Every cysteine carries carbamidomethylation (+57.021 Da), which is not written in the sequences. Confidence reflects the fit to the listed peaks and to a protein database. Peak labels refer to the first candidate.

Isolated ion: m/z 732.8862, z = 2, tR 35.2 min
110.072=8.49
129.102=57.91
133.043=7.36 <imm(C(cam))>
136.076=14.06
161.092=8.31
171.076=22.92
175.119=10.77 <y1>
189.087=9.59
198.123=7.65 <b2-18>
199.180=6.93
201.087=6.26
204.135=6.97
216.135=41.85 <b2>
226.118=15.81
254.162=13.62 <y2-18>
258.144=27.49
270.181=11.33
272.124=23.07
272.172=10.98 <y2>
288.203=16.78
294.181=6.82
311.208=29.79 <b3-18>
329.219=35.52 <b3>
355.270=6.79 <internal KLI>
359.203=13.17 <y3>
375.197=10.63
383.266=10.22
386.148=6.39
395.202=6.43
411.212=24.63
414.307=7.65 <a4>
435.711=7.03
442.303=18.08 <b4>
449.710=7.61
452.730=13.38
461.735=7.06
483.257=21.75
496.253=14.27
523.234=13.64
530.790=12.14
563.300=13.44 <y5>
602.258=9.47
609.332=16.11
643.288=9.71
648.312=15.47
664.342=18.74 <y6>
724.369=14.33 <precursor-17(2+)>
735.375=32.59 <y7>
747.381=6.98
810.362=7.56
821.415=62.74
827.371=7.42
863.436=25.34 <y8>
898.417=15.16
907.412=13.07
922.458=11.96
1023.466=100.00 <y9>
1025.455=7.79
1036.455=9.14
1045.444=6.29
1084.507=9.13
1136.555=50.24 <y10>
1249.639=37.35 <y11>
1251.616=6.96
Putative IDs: {"SKLICQATGFSPR": "99%"}
Modified residues: only the fixed ones | Elemental formula: C63H105N19O19S | Monoisotopic mass: 1463.7555 Da | Intensity explained: 45% | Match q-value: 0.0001 | Neutral mass: 1463.758 Da

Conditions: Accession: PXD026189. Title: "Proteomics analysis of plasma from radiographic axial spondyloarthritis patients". Species: Homo sapiens. Plasma proteomics of biologic-naive axial spondyloarthritis patients before and during treatment with the TNF inhibitor adalimumab, sampled at baseline, day 3-5, week 2 and week 14. Patients were classified as responders or non-responders by ASAS20 at week 14 to find markers of treatment effect and response. Conditions of this sample: material: depleted plasma; treatment: adalimumab; clinical group: axial spondyloarthritis, non-responder. Protein cleavage by trypsin. Spectra from Q Exactive HF.